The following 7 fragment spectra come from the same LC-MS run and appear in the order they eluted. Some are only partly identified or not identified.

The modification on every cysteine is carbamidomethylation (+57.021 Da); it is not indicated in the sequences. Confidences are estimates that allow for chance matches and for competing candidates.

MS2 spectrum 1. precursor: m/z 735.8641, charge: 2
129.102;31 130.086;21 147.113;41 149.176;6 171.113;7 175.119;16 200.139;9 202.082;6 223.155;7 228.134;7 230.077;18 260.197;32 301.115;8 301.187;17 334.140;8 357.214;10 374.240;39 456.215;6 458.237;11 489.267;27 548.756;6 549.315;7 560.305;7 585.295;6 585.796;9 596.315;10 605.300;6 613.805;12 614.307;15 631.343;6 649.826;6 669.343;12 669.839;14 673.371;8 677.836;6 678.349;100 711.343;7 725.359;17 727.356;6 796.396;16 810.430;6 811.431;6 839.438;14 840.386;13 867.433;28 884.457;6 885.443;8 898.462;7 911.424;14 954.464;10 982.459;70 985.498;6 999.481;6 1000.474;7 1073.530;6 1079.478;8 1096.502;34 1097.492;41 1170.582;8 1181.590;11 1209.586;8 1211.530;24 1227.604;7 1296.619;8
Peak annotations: 147.113 [y(1) +K], 260.197 [y(2) +L], 374.240 [y(3) +N], 489.267 [y(4) +N[Deamidated]], 560.305 [y(5) +A], 631.343 [y(6) +A], 678.349 [y(12)++], 711.343 [b(6)], 840.386 [b(7) +E], 911.424 [b(8) +A], 456.215 [b(8)++], 982.459 [b(9) +A], 1097.492 [b(10) +N[Deamidated]], 1211.530 [b(11) +N], 129.102 [y(1)-H2O], 130.086 [y(1)-NH3], 357.214 [y(3)-NH3], 669.343 [y(12)-H2O++], 669.839 [y(12)-NH3++], 1079.478 [b(10)-H2O], 954.464 [a(9)], 727.356 [p-NH3++], 200.139 [int(NL-CO)], 202.082 [int(N[Deamidated]N-CO)], 228.134 [int(NL)], 230.077 [int(N[Deamidated]N)], 301.115 [int(AN[Deamidated]N)], 596.315 [int(PNRVE)], 725.359 [int(PNRVEE)]
Best match: DPNRVEEAAN[Deamidated]NLK
Est. probability: 0.95
Alternatives: DPNRVEEAANN[Deamidated]LK 0.05
Too few site-determining ions to place the modification firmly.
PTMs: deamidation on N10
Precursor error: +1.8 ppm
Bonds covered: 8 of 12
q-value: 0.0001

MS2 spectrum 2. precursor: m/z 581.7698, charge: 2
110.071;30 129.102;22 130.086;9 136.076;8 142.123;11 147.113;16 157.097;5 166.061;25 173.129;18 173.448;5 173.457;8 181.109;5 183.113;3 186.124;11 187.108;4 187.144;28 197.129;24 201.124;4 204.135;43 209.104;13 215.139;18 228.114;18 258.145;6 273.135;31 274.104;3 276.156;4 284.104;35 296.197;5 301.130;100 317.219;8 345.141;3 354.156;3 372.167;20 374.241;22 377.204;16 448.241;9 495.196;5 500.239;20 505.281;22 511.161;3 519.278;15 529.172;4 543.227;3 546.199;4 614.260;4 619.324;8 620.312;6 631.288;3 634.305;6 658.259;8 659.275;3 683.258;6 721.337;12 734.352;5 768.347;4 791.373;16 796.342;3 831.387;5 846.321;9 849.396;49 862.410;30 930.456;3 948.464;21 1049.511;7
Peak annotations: 147.113 [y(1) +K], 204.135 [y(2) +G], 317.219 [y(3) +I], 374.241 [y(4) +G], 505.281 [y(5) +M], 620.312 [y(6) +N[Deamidated]], 734.352 [y(7) +N], 791.373 [y(8) +G], 862.410 [y(9) +A], 500.239 [y(10)++ +H], 301.130 [b(2) +YH], 372.167 [b(3) +A], 543.227 [b(5) +GN], 658.259 [b(6) +N[Deamidated]], 846.321 [b(8) +MG], 129.102 [y(1)-H2O], 130.086 [y(1)-NH3], 186.124 [y(2)-H2O], 187.108 [y(2)-NH3], 354.156 [b(3)-H2O], 273.135 [a(2)], 181.109 [int(HA-CO)], 209.104 [int(HA)], 110.071 [imm. H], 136.076 [imm. Y]
Best match: YHAGNN[Deamidated]MGIGK
Est. probability: 0.85
Alternatives: YHAGN[Deamidated]NMGIGK 0.15
Too few site-determining ions to place the modification firmly.
PTMs: deamidation on N6
Precursor error: +1.2 ppm
Bonds covered: 10 of 10

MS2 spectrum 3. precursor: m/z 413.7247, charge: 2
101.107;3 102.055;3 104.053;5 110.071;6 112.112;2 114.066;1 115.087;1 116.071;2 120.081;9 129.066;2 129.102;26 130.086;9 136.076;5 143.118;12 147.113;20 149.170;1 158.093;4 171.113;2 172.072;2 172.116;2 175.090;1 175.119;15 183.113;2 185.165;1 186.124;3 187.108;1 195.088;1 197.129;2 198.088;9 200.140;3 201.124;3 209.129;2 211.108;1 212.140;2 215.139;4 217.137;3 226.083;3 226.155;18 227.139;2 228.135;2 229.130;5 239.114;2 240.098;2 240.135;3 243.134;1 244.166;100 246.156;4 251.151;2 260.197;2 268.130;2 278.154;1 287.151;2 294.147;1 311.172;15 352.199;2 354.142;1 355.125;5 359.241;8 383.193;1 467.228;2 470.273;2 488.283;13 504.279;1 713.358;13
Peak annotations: 175.119 [y(1) +R], 246.156 [y(2) +A], 359.241 [y(3) +I], 488.283 [y(4) +E], 713.358 [y(7) +N[Ammonia-loss]GA], 211.108 [b(2) +LN[Ammonia-loss]], 268.130 [b(3) +G], 158.093 [y(1)-NH3], 229.130 [y(2)-NH3], 470.273 [y(4)-H2O], 183.113 [a(2)], 240.135 [a(3)], 102.055 [imm. E]
Best match: LN[Ammonia-loss]GAEIAR
Est. probability: 0.65
Alternatives: anything else 0.35

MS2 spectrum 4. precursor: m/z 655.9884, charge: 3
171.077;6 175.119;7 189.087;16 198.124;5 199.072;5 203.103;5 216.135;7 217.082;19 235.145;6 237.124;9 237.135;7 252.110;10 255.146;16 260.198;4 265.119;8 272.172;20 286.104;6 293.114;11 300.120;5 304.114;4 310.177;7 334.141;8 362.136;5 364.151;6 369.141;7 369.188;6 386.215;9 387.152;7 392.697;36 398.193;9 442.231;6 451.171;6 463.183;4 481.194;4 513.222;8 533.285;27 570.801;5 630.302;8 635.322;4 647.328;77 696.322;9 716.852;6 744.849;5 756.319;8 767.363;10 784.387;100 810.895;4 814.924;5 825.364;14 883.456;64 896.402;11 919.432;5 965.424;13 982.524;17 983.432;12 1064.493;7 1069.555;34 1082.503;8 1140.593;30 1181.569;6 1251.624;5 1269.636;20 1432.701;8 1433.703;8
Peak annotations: 175.119 [y(1) +R], 272.172 [y(2) +P], 386.215 [y(3) +N], 533.285 [y(4) +F], 647.328 [y(5) +N], 784.387 [y(6) +H], 392.697 [y(6)++], 883.456 [y(7) +V], 442.231 [y(7)++], 982.524 [y(8) +V], 1069.555 [y(9) +S], 1140.593 [y(10) +A], 570.801 [y(10)++], 1269.636 [y(11) +E], 635.322 [y(11)++], 1432.701 [y(12) +Y], 810.895 [y(14)++ +ST], 216.135 [b(2) +KS], 696.322 [b(6)], 825.364 [b(7) +E], 896.402 [b(8) +A], 983.432 [b(9) +S], 1082.503 [b(10) +V], 1181.569 [b(11) +V], 255.146 [y(2)-NH3], 369.188 [y(3)-NH3], 630.302 [y(5)-NH3], 1251.624 [y(11)-H2O], 198.124 [b(2)-H2O], 965.424 [b(9)-H2O], 1064.493 [b(10)-H2O], 171.077 [int(ST-H2O)], 189.087 [int(ST)], 199.072 [int(SE-H2O)], 217.082 [int(SE)], 237.124 [int(TY-CO)], 237.135 [int(VH)], 252.110 [int(HN)], 265.119 [int(TY)], 286.104 [int(SES-H2O)], 293.114 [int(YE)], 304.114 [int(SES)], 364.151 [int(YEA)], 481.194 [int(ESTY)], 513.222 [int(HNFN)], 1433.703 [y(12) 13C]
Best match: KSESTYEASVVHNFNPR as its M+1 isotope
Est. probability: 0.99
PTMs: none
Bonds covered: 14 of 16
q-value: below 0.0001

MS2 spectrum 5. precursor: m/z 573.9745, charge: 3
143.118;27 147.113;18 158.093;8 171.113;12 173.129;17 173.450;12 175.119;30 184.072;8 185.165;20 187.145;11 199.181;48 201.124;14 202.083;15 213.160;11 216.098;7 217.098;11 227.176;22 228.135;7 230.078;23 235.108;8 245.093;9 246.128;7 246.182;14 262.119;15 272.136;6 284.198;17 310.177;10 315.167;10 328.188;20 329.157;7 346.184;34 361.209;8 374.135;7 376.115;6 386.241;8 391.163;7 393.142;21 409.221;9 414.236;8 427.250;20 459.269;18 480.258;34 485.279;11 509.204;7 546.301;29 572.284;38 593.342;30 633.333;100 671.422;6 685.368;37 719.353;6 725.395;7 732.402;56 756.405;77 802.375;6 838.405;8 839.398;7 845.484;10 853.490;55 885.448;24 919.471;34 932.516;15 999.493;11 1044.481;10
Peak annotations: 175.119 [y(1) +R], 346.184 [y(3) +GN], 459.269 [y(4) +L], 546.301 [y(5) +S], 633.333 [y(6) +S], 732.402 [y(7) +V], 845.484 [y(8) +I], 932.516 [y(9) +S], 201.124 [b(2) +LS], 315.167 [b(3) +N], 414.236 [b(4) +V], 158.093 [y(1)-NH3], 272.136 [y(2)-NH3], 329.157 [y(3)-NH3], 173.129 [a(2)], 386.241 [a(4)]
Best match: LSNVANTSSIVSSLGNR as its M+1 isotope
Est. probability: 0.98
PTMs: none
Bonds covered: 11 of 16
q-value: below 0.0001

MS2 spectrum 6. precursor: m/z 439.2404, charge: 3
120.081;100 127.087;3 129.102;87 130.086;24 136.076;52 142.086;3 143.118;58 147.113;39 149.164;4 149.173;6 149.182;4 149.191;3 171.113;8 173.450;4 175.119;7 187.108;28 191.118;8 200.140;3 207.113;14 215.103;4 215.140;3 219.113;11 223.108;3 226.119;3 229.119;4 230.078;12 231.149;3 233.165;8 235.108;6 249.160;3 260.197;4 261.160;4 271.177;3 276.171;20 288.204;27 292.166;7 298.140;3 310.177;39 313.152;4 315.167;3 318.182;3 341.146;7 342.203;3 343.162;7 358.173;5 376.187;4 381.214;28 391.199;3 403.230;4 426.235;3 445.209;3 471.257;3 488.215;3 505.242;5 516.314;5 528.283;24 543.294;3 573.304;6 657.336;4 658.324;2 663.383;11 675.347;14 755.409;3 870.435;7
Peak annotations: 147.113 [y(1) +K], 310.177 [y(2) +Y], 381.214 [y(3) +A], 528.283 [y(4) +F], 755.409 [y(6) +NI], 870.435 [y(7) +N[Deamidated]], 573.304 [y(9)++ +FK], 171.113 [b(2) +GL], 318.182 [b(3) +F], 675.347 [b(6) +KN[Deamidated]N], 129.102 [y(1)-H2O], 130.086 [y(1)-NH3], 292.166 [y(2)-H2O], 543.294 [b(5)-H2O], 657.336 [b(6)-H2O], 658.324 [b(6)-NH3], 143.118 [a(2)], 191.118 [int(FA-CO)], 207.113 [int(AY-CO)], 219.113 [int(FA)], 230.078 [int(N[Deamidated]N)], 233.165 [int(LF-CO)], 235.108 [int(AY)], 261.160 [int(LF)], 276.171 [int(FK)], 343.162 [int(N[Deamidated]NI)], 358.173 [int(KN[Deamidated]N)], 391.199 [int(FKN[Deamidated])], 471.257 [int(KN[Deamidated]NI)], 505.242 [int(FKN[Deamidated]N)], 120.081 [imm. F], 136.076 [imm. Y]
Best match: GLFKN[Deamidated]NIFAYK
Est. probability: 0.90
Alternatives: GLFKNN[Deamidated]IFAYK 0.05
Too few site-determining ions to place the modification firmly.
PTMs: deamidation on N5
Precursor error: +1.6 ppm
Bonds covered: 9 of 10
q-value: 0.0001

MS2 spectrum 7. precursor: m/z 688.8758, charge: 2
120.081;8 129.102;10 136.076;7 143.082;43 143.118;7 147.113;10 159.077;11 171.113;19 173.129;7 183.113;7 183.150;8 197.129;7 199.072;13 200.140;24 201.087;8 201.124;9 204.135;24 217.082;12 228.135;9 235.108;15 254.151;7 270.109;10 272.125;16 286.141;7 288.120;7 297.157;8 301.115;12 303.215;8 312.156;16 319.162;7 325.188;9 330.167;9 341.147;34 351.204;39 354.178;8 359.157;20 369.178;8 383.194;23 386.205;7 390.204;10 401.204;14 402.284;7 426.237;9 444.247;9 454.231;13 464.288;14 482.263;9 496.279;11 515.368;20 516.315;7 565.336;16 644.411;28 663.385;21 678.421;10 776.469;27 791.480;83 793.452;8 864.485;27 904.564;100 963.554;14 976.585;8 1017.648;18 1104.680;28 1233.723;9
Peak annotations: 147.113 [y(1) +K], 204.135 [y(2) +G], 351.204 [y(3) +F], 464.288 [y(4) +I], 565.336 [y(5) +T], 678.421 [y(6) +I], 793.452 [y(7) +D], 864.485 [y(8) +A], 963.554 [y(9) +V], 171.113 [b(2) +IG], 228.135 [b(3) +G], 129.102 [y(1)-H2O], 143.118 [a(2)], 200.140 [a(3)], 286.141 [int(N[Deamidated]AV)], 301.115 [int(GGN[Deamidated]A)], 312.156 [int(DIT-H2O)], 330.167 [int(DIT)], 401.204 [int(ADIT)], 120.081 [imm. F]
Best match: IGGN[Deamidated]AVADITIFGK
Est. probability: 0.95
PTMs: deamidation on N4
Precursor error: +1.7 ppm
Bonds covered: 11 of 13
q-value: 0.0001

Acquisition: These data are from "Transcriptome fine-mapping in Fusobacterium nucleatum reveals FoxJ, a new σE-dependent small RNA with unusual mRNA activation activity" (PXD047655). The analysed material came from Fusobacterium nucleatum subsp. nucleatum ATCC 23726. Protease: trypsin. For these measurements the instrument was Orbitrap Fusion and fragmentation was done by HCD.